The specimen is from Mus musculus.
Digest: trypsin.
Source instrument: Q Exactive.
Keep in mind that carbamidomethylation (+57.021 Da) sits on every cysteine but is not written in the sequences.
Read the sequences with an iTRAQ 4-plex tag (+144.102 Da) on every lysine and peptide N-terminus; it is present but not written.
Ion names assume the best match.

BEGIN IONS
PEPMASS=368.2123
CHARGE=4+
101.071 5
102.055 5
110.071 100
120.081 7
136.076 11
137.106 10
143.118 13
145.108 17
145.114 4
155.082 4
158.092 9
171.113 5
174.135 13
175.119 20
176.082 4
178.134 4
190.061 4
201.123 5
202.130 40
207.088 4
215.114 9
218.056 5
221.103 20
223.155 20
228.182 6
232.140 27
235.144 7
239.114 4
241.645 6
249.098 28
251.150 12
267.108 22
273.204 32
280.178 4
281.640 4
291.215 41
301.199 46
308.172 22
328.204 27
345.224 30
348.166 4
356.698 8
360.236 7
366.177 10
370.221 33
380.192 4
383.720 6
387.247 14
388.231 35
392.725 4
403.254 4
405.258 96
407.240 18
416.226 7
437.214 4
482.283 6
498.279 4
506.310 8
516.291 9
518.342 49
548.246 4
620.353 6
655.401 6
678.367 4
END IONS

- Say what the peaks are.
  291.215 = y1 +K, 405.258 = y2 +N, 518.342 = y3 +I, 655.401 = y4 +H, 328.204 = y4 2+, 392.725 = y5 2+ +E, 202.130 = b1 +G, 301.199 = b2 +V, 388.231 = b3 +S, 516.291 = b4 +Q, 387.247 = y2-H2O, 383.720 = y5-H2O 2+, 370.221 = b3-H2O, 498.279 = b4-H2O, 174.135 = a1, 273.204 = a2, 360.236 = a3, 143.118 = AV-CO internal, 171.113 = AV internal, 223.155 = HI-CO internal, 239.114 = EH-CO internal, 249.098 = EH-H2O internal, 251.150 = HI internal, 267.108 = EH internal, 348.166 = VEH-H2O internal, 366.177 = VEH internal, 380.192 = EHI internal, 437.214 = AVEH internal, 101.071 = Imm-Q, 102.055 = Imm-E, 110.071 = Imm-H, 145.108 = intact tag

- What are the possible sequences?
  GVSQAVEHINK (0.99)

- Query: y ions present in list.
  y1, y2, y3, y4 and y5.